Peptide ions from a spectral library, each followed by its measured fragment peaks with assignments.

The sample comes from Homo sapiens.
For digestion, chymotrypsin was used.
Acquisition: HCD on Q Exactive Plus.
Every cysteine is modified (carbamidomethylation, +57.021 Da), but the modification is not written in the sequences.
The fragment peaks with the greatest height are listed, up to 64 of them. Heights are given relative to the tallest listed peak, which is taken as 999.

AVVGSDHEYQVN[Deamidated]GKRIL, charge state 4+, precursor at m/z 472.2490
101.0713	110	imm Q
102.0552	75	imm E
110.0715	154	imm H
120.0808	607	?
129.1022	566	?
132.1018	292	y1
136.0754	264	imm Y
143.1177	999	a2
157.0970	88	?
159.0763	118	?
166.0859	201	?
171.1127	341	b2
171.1492	84	?
173.1286	74	?
182.0806	107	?
185.1647	109	?
197.1285	56	?
201.1230	107	?
207.1123	139	?
210.0250	260	?
213.1589	84	?
229.1546	66	?
233.1646	637	?
237.0873	108	?
240.1347	55	?
242.1497	231	?
243.1320	137	?
253.0930	83	?
260.1601	188	?
261.1598	274	?
293.7044	200	y5^2+
306.1606	154	?
313.2223	110	?
332.1956	73	?
341.2175	159	?
351.2192	60	y6^2+
400.7517	62	y7^2+
404.2392	82	?
454.2823	71	?
462.2534	85	?
464.2233	65	?
467.7513	53	precursor-H2O^4+
468.7410	55	?
499.2574	86	?
520.5945	63	y13^3+
525.8055	67	?
533.5992	53	?
534.2651	64	?
539.6052	317	y14^3+
566.9548	58	?
572.6274	417	y15^3+
586.4023	270	y5
593.3045	81	?
611.3129	268	?
664.3388	70	?
679.3623	58	y11^2+
682.3477	376	?
701.4301	300	y6
733.3606	100	?
788.3148	66	?
800.5162	116	?
808.9048	242	y14^2+
817.3101	98	?
916.3672	85	?
Estimated confidence: 99%